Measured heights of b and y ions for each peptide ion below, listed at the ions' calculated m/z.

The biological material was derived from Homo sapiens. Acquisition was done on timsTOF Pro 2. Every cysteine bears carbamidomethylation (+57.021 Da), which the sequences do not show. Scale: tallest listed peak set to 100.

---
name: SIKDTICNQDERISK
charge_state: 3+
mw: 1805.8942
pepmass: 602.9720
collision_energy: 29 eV
mz_values: [316.69, 409.71, 444.25, 503.33, 545.29, 575.27, 632.37, 658.38, 730.84, 739.85, 747.40, 803.90, 818.41, 989.50, 1149.53, 1175.54]
intensity_values: [100, 54, 39, 55, 46, 43, 49, 36, 59, 79, 52, 65, 36, 54, 35, 26]
label: ["y5++", "b7++", "b4+", "y4+", "b5+", "y9++", "y5+", "b6+", "b12++", "y12++", "y6+", "y13++", "b7+", "y8+", "y9+", "b10+"]

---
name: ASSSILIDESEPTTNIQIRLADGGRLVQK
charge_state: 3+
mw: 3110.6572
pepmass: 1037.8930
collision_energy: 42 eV
mz_values: [275.17, 333.14, 559.31, 672.39, 757.47, 787.42, 916.46, 990.57, 1003.49, 1028.53, 1055.09, 1098.61, 1163.13, 1178.11, 1220.64, 1277.19, 1333.73]
intensity_values: [48, 36, 57, 42, 47, 44, 48, 65, 21, 22, 15, 100, 28, 31, 44, 54, 45]
label: ["y2+", "b4+", "b6+", "b7+", "y7+", "b8+", "b9+", "y18++", "b10+", "b19++", "y19++", "y20++", "y21++", "b22++", "y22++", "y23++", "y24++"]

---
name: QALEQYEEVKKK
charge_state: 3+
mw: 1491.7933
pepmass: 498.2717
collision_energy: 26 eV
mz_values: [403.30, 442.23, 462.26, 526.29, 590.81, 631.41, 647.36, 673.85, 760.46, 923.52]
intensity_values: [61, 42, 52, 77, 82, 35, 100, 52, 67, 43]
label: ["y3+", "b4+", "y7++", "y8++", "y9++", "y5+", "y10++", "b11++", "y6+", "y7+"]

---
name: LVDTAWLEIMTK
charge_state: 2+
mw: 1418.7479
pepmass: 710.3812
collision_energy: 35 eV
mz_values: [248.16, 328.19, 379.20, 429.23, 492.29, 500.27, 621.33, 686.35, 734.41, 799.43, 920.49, 928.48, 991.53, 1092.58, 1207.60, 1306.67]
intensity_values: [74, 70, 95, 89, 81, 45, 49, 35, 43, 35, 88, 27, 52, 53, 100, 56]
label: ["y2+", "b3+", "y3+", "b4+", "y4+", "b5+", "y5+", "b6+", "y6+", "b7+", "y7+", "b8+", "y8+", "y9+", "y10+", "y11+"]